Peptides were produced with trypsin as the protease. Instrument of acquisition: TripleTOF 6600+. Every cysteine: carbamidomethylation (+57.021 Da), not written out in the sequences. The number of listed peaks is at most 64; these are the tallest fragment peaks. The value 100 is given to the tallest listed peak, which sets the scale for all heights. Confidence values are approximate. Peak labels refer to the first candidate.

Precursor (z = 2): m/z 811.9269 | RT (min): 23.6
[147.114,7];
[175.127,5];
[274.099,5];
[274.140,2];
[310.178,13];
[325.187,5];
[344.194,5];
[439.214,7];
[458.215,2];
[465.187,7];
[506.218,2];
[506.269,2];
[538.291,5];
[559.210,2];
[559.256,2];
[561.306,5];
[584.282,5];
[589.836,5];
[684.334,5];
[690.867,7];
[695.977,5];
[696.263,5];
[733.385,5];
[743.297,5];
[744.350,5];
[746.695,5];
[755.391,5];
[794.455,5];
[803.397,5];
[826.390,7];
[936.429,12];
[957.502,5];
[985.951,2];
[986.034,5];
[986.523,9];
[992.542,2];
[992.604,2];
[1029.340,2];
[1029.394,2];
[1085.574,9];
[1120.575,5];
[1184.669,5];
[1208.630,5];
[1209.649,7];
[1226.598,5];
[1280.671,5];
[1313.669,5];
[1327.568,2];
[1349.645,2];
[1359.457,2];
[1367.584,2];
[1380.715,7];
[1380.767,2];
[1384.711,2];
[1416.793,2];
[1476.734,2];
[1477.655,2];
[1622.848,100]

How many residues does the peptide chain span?
13 residues.

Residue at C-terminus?
Lysine (K).

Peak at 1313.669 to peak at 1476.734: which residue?
The gap equals 163.065 and corresponds to tyrosine (Y), which has a residue mass of 163.063.

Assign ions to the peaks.
y1	147.11
y2	310.18
y3	439.21
y4	538.29
y8	992.60
y9^2	589.84
y11	1380.72
y11^2	690.87
y12^2	755.39
b9	1085.57
b11	1313.67
b12	1476.73
precursor	1622.85

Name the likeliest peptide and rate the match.
IESDWNKLVVEYK (99%)

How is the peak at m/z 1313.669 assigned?
Ion: b11. m/z: 1313.669. Corresponds to the first 11 residues (IESDWNKLVVE), charge 1+.

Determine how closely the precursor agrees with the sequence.
Compared with the calculated m/z (811.9249), the error amounts to +2.5 ppm.

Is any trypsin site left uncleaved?
No cut occurred after K7, so the count is 1.